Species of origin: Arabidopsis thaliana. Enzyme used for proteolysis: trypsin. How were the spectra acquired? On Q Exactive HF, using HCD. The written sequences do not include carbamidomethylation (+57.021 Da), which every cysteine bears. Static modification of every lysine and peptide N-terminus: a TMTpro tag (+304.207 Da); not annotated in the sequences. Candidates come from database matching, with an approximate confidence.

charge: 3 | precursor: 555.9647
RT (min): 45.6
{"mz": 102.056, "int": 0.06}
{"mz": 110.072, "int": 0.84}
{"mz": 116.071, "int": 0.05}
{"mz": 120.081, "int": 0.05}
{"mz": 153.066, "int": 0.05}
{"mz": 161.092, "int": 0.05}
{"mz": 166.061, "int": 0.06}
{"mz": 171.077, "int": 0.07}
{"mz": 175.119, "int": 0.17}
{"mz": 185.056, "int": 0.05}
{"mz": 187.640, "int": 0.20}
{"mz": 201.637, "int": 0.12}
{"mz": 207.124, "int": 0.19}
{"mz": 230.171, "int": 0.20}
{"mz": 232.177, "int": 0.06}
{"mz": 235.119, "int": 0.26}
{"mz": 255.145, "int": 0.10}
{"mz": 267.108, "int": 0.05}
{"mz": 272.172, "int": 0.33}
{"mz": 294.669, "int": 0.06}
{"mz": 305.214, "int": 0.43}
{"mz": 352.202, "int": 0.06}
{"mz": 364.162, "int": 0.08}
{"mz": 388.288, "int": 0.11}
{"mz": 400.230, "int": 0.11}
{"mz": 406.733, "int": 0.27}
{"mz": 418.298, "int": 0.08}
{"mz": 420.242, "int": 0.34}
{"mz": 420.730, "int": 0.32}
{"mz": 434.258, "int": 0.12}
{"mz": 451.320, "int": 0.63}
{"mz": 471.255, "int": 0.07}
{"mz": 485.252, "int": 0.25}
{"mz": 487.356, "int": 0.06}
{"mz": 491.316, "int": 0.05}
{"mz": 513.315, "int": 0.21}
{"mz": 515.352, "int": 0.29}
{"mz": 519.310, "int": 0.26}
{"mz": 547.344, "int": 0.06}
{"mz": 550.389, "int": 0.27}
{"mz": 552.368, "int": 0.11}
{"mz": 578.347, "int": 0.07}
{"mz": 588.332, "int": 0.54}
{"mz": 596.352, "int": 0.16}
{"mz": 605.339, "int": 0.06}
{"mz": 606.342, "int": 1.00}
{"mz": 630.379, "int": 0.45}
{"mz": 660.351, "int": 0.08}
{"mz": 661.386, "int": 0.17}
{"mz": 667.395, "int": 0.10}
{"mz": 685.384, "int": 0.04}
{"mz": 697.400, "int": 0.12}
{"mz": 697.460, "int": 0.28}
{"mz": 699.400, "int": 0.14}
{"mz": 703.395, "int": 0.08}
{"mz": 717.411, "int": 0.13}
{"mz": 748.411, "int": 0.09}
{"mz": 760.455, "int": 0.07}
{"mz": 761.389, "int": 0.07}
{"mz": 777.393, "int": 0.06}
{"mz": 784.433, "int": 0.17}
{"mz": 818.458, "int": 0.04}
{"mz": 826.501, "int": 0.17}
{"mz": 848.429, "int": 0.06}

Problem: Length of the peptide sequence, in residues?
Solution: A total of 12 residues.

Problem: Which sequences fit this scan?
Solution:
* PLDSTSTM[+15.9949]LQPR | firm, 99%

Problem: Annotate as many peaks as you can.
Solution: 175.12: y1 | 255.15: y2-NH3 | 272.17: y2 | 305.21: intact tag | 400.23: y3 | 487.36: a2 | 513.32: y4 | 515.35: b2 | 596.35: y5-CH4SO | 630.38: b3 | 660.35: y5 | 697.40: y6-CH4SO | 699.40: b4-H2O | 717.41: b4 | 784.43: y7-CH4SO | 818.46: b5 | 848.43: y7

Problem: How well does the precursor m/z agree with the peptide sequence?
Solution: By calculation the m/z is 555.9649, which means an error of -0.3 ppm.

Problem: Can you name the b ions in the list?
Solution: b2, b3, b4 and b5.

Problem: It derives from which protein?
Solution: ATP synthase subunit beta, chloroplastic (atpB, P19366), residues 367 to 378.